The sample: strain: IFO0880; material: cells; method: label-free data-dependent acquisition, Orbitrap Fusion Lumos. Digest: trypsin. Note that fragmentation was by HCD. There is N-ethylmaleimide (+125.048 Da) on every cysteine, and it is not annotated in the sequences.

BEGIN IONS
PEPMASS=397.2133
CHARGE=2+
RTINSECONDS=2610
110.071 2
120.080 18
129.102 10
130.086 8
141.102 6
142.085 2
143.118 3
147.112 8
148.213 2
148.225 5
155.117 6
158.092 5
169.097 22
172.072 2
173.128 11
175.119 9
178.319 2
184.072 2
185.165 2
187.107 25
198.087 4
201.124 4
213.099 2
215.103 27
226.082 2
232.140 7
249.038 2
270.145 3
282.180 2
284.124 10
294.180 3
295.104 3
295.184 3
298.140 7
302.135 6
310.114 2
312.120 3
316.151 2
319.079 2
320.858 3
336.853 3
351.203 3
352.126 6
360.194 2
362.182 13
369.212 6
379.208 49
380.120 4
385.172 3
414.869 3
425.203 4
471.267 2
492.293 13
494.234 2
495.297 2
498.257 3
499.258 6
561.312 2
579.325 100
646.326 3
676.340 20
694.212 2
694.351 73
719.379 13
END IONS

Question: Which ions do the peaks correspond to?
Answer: Imm-F 120.080 | y1-NH3 158.092 | internal SI-CO 173.128 | y1 175.119 | a2 187.107 | internal SI 201.124 | b2 215.103 | y2 232.140 | b3-H2O 284.124 | internal DSI-H2O 298.140 | b3 302.135 | internal DSI 316.151 | y3-NH3 362.182 | y3 379.208 | y4 492.293 | y5-H2O 561.312 | y5 579.325 | y6-H2O 676.340 | y6 694.351

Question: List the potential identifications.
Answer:
- VDSIFGR, secure, 99%

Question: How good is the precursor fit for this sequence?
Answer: Calc. m/z 397.2138, error -1.2 ppm.

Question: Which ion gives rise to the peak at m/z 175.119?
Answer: Identity of m/z 175.119: y1 - the last residue (R), charge 1+.

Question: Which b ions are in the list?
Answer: b2 and b3.

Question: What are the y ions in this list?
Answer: y1, y2, y3, y4, y5 and y6.